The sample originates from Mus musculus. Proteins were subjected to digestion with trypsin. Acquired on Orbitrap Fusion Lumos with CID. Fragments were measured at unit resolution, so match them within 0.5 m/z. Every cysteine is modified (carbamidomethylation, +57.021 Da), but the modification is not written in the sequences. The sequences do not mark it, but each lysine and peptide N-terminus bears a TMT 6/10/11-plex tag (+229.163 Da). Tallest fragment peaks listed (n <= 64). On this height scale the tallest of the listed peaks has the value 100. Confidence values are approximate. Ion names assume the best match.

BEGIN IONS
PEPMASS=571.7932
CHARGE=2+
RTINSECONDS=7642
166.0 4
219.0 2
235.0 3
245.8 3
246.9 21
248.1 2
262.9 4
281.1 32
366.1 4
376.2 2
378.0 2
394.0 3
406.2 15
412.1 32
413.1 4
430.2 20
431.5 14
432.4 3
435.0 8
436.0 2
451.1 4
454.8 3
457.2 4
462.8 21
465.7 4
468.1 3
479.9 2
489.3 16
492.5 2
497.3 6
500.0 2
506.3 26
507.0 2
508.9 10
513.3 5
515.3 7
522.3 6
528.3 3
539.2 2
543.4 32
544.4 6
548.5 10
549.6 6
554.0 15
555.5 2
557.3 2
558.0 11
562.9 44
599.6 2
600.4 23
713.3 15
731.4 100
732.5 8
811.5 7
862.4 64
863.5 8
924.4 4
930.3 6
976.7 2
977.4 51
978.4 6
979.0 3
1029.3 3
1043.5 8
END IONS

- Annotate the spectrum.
  166.0	y1
281.1	y2
412.1	y3
413.1	y3 M+1
430.2	b2
515.3	a3
543.4	b3
544.4	b3 M+1
562.9	precursor-H2O^2+
600.4	b4
713.3	y6
731.4	b5
732.5	b5 M+1
862.4	b6
863.5	b6 M+1
977.4	b7
978.4	b7 M+1

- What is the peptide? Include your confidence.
  1) SIIGMMDF: 99%